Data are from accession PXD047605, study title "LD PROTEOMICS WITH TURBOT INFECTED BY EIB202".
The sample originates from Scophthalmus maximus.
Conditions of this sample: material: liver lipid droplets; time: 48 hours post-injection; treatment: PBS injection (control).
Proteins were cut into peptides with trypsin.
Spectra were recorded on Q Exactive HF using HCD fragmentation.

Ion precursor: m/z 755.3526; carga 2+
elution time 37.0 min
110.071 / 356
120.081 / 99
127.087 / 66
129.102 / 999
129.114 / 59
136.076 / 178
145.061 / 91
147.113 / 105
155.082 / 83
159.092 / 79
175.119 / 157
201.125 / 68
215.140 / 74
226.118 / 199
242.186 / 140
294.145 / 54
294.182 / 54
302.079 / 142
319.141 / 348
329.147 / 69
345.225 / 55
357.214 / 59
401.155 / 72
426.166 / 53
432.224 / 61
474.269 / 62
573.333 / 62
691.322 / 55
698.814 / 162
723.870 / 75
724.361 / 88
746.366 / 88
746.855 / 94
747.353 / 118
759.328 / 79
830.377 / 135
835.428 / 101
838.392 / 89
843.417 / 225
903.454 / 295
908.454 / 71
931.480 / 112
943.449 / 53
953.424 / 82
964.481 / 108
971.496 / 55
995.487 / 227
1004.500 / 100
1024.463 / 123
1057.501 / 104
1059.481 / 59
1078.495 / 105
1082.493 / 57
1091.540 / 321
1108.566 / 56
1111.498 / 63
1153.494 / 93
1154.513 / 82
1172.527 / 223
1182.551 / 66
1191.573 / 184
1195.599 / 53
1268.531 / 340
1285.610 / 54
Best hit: LKDEADFC(cam)VIHY
Estimated probability: 0.99
Competing matches: none close
Modifications: carbamidomethylation on C8; Mass error: -4.2 ppm; Intensity explained: 30%; Bond coverage: 9 of 11; Order taken from the database: C8-V9, H11-Y12
Interpreted peaks:
110.071,imm. H
120.081,imm. F
136.076,imm. Y
242.186,b2
319.141,y2
357.214,b3
432.224,y3
691.322,y5
698.814,y11^2
838.392,y6
953.424,y7
1024.463,y8
1078.495,b9
1153.494,y9
1191.573,b10
1268.531,y10